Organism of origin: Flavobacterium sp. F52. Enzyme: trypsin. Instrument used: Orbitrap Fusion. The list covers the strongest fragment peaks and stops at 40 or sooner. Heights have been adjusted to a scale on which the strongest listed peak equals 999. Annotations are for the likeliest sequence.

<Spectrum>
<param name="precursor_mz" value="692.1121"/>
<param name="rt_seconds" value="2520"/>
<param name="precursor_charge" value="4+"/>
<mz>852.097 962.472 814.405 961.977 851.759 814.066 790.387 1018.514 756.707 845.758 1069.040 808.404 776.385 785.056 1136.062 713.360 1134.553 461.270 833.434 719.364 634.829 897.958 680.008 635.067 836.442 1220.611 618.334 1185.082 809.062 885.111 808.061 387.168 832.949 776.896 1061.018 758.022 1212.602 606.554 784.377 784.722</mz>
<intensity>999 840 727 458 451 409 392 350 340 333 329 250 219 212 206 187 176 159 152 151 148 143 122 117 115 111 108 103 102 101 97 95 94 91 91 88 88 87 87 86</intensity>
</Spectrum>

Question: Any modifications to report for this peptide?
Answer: Modifications to report: none.

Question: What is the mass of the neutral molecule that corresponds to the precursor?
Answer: With 1.00728 as the proton mass, (m/z − 1.00728) × 4 = 2764.419 Da.

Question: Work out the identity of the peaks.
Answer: 461.27 is y4; 836.44 is y7 +FLD; 618.33 is y10^2 +RDK; 719.36 is y12^2 +SD; 776.39 is y13^2 +N; 961.98 is y16^2 +EEI; 1018.51 is y17^2 +I; 1069.04 is y18^2 +T; 1134.55 is y19^2 +M; 756.71 is y19^3; 1185.08 is y20^2 +T; 790.39 is y20^3; 1220.61 is y21^2 +A; 814.07 is y21^3; 851.76 is y22^3 +I; 814.41 is y21^3 isotope; 852.10 is y22^3 isotope; 962.47 is y16^2 isotope

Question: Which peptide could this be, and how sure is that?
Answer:
#1 LVIATMTIEEINSDRDKFLDNISK, very strong

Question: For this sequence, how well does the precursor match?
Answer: From the calculated m/z, 692.1152, an error of -4.5 ppm follows.

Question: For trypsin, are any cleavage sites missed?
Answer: Number missed: 2, directly after R15 and K17.

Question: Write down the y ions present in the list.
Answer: y4, y7, y10, y12, y13, y16, y17, y18, y19, y20, y21 and y22.